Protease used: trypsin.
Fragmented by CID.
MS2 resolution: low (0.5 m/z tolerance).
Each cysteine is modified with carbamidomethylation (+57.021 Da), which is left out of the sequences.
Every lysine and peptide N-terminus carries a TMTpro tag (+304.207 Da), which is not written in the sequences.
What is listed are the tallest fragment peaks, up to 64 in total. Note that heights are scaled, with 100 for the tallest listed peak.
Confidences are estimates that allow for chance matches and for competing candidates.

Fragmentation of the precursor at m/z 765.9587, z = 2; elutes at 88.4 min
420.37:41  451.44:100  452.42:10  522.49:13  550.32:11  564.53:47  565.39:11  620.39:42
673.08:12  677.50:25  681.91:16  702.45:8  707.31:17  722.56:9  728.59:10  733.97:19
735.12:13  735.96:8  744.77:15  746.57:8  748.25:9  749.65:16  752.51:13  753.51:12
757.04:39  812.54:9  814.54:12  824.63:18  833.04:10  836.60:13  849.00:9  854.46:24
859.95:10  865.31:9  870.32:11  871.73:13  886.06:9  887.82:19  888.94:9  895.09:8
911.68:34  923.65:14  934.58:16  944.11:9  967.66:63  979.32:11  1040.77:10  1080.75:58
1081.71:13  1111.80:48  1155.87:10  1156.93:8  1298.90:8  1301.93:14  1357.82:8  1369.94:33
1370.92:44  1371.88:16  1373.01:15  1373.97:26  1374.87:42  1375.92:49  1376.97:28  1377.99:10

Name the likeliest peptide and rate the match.
DAESFLLK
Probability correct: 99%

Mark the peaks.
b(1)	420.37
y(1)	451.44
y(1) M+1	452.42
y(2)	564.53
y(2) M+1	565.39
b(3)	620.39
y(3)	677.50
b(4)	707.31
prec-18(2+)	757.04
y(4)	824.63
b(5)-18	836.60
b(5)	854.46
y(5)	911.68
b(6)	967.66
y(6)	1040.77
b(7)	1080.75
b(7) M+1	1081.71
y(7)	1111.80

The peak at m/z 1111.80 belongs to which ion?
The ion y(7) gives the peak at m/z 1111.80; it corresponds to the last 7 residues (AESFLLK), charge 1+.

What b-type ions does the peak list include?
b1, b3, b4, b5, b6 and b7.

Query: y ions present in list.
y1, y2, y3, y4, y5, y6 and y7.